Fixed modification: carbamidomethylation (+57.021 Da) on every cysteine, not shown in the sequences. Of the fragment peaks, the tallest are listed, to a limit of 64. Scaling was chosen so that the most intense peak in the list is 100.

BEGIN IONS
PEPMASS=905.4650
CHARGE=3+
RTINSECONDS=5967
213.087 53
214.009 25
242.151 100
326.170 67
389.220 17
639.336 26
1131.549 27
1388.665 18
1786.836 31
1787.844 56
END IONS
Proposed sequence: IQFTPDLLPSDVTGVTIYDQQAHR - low
Neutral mass: 2713.373 Da
Interpreted peaks:
int PD 213.087
b2 242.151
int PDL 326.170
b3 389.220
y5 639.336
y9 1131.549

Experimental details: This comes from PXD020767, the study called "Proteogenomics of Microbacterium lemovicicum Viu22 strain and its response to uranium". Organism(s): Microbacterium sp. LEw-1055. Experimental condition: strain: Viu22. enzyme=trypsin. Measured on Q Exactive HF.